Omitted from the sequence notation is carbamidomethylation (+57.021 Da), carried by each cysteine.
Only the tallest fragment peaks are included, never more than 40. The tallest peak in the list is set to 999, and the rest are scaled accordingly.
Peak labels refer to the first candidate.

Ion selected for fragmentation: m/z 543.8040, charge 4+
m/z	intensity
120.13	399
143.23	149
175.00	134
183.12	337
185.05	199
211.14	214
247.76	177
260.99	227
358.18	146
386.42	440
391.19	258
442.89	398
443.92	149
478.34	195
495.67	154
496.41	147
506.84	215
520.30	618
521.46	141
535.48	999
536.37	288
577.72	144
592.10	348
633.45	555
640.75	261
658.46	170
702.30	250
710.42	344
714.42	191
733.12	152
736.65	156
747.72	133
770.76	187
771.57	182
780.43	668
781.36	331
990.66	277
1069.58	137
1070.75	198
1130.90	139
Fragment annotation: 175.00 = y1 +R; 391.19 = y3 +TD; 520.30 = y4 +E; 260.99 = y4++; 633.45 = y5 +L; 780.43 = y6 +F; 990.66 = y8 +PI; 143.23 = b2 +AA; 658.46 = b7; 386.42 = b8++ +L; 442.89 = b9++ +L; 478.34 = b10++ +A; 506.84 = b11++ +G; 1069.58 = b12 +G; 535.48 = b12++; 592.10 = b13++ +I; 640.75 = b14++ +P; 770.76 = b16++ +IF; 120.13 = F immonium; 521.46 = y4 13C; 781.36 = y6 13C
ID: AAHHGALLLAGGIPIFLETDR
P(correct): 99%
Molecular formula: C99H158N28O27; Monoisotopic mass: 2171.1851 Da; Cleavages seen: 14 of 20; Measured neutral mass: 2171.187 Da

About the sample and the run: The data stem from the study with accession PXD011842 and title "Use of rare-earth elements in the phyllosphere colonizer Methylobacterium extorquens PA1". Organism of origin: Methylorubrum extorquens PA1. Recorded for this sample: strain: PA1; material: bacterial cells. The enzyme used for digestion was trypsin. The peptide ions were fragmented by HCD; the mass spectrometer was Orbitrap Fusion. Low-resolution MS/MS; allow 0.5 m/z on fragment masses.